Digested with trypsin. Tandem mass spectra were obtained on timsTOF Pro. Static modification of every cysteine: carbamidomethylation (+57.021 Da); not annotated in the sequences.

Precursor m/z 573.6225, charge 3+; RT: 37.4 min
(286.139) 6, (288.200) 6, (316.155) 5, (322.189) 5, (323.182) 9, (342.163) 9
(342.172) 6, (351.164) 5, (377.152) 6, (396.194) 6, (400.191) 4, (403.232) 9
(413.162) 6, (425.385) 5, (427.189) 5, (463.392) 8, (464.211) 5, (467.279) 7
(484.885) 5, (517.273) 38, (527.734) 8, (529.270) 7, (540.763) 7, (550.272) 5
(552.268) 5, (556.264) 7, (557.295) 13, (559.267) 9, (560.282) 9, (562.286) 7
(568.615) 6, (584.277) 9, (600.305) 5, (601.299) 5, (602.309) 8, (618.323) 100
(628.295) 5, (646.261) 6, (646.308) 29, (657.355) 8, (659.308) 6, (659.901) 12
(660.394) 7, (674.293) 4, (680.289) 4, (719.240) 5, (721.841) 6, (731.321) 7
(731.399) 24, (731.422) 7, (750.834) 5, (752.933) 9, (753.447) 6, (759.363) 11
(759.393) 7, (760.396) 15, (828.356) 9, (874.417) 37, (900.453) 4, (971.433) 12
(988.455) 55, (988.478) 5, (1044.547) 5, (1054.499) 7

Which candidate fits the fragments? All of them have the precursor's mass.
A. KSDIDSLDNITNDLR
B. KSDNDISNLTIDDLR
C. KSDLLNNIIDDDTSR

Best fit: A
Compare the matched b and y ions: 10 for A, 3 for B and 0 for C.

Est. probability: 99%
Peak annotations:
y2: 288.200
y3: 403.232
y4: 517.273
b5: 559.267
y5-H2O: 600.305
y5-NH3: 601.299
y5: 618.323
b6-H2O: 628.295
b6: 646.308
y6: 731.399
b7: 759.393
b8: 874.417
b9-NH3: 971.433
b9: 988.455